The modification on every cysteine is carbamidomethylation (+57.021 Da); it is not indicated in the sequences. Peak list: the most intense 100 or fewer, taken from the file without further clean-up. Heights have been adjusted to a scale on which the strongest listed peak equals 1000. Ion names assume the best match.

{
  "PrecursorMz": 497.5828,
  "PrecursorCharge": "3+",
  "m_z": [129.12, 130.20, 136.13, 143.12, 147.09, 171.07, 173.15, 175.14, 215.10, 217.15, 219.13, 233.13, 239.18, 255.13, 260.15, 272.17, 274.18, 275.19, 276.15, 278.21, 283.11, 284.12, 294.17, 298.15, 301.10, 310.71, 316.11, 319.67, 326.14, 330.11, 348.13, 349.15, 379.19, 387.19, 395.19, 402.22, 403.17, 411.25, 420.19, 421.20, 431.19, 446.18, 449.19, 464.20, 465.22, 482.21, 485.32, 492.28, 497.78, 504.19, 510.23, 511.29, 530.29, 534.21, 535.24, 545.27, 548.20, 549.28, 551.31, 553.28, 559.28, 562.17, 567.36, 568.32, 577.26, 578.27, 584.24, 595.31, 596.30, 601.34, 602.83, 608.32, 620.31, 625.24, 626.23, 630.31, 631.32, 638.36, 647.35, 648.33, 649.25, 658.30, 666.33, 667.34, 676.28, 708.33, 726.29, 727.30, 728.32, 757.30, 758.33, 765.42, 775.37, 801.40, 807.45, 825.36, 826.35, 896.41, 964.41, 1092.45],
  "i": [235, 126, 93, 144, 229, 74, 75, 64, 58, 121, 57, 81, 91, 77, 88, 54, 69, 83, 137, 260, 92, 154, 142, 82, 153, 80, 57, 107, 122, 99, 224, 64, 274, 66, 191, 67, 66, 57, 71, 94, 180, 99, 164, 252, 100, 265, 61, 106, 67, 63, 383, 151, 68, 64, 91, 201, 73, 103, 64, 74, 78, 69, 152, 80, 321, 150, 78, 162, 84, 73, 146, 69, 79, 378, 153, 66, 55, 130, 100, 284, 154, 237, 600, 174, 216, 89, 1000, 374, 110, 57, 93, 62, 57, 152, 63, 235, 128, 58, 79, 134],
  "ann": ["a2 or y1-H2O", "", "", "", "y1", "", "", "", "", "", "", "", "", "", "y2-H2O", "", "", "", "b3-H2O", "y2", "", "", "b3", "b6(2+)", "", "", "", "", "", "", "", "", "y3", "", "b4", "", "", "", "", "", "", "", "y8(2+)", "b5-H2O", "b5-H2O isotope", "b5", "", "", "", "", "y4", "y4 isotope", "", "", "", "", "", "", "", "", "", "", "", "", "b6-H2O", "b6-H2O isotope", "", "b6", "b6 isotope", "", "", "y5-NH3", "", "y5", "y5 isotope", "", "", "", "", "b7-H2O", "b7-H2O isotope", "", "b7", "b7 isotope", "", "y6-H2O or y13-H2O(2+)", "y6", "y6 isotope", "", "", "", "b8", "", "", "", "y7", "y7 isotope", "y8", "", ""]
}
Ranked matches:
- GVHTSIAVTDMTMK (0.99)
Mods: none; Theoretical neutral mass: 1489.7269 Da; Error: -0.2 ppm; Explained intensity: 53%; Bond coverage: 11 of 13; Protein: Phytanoyl-CoA dioxygenase (Tery_3102, Q10ZT9); Protein positions: 143-156; Species: Trichodesmium erythraeum; Observed mass: 1489.727 Da

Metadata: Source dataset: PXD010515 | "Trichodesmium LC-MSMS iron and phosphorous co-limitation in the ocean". Sampled organism(s): Trichodesmium erythraeum IMS101. Sample details: strain: IMS101. Protease used: trypsin. The data come from Orbitrap Fusion. Expect fragment mass errors of up to 0.5 m/z.